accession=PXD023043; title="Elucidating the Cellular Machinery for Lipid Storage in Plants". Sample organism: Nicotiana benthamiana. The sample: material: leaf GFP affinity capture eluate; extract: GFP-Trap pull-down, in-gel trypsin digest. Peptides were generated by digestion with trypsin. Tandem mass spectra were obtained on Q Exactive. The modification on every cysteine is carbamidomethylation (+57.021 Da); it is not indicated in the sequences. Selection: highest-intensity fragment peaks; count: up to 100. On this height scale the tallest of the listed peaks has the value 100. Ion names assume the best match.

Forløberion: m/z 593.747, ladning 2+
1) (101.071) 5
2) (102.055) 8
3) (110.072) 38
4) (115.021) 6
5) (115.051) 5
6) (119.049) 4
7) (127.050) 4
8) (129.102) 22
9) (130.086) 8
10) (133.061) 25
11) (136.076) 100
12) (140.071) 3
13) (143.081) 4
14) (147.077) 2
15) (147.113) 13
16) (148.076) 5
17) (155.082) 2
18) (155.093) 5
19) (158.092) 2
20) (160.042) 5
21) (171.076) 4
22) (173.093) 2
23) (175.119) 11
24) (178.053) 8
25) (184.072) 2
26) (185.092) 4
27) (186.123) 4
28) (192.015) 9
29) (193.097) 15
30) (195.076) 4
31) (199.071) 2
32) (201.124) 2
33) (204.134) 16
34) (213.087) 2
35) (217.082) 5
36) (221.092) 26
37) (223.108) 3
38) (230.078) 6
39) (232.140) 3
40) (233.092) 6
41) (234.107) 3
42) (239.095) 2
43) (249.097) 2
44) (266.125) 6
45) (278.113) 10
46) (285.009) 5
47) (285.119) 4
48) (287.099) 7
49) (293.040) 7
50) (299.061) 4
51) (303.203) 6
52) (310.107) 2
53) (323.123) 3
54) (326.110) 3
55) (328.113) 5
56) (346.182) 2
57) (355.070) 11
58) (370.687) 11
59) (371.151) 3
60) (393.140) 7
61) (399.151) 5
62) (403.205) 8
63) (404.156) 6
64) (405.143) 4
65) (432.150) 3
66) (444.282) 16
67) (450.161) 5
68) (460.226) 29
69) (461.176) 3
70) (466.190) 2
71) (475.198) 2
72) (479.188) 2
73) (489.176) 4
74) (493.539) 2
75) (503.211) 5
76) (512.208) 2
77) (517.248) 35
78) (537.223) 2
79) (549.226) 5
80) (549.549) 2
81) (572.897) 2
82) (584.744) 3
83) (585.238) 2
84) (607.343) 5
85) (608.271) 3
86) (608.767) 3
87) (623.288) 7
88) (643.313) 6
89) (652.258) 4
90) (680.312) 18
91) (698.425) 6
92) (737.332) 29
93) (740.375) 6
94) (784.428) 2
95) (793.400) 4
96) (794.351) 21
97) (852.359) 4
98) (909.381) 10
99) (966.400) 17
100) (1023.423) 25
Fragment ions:
mz,ion
175.119,y1
232.140,y2
346.182,y4
623.288,y7
680.312,y8
737.332,y9
794.351,y10
230.078,b3
393.140,b4
450.161,b5
158.092,y1-NH3
432.150,b5-H2O
489.176,b6-H2O
584.744,precursor-H2O++
585.238,precursor-NH3++
278.113,int GGY
136.076,Imm-Y
ID: DGGYGGGGGYGGGR
Estimated probability: 0.98
Calculated mass: 1185.4799 Da
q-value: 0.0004
Neutral mass: 1185.479 Da
Residues the ladder does not order: D1-G3, G8-Y10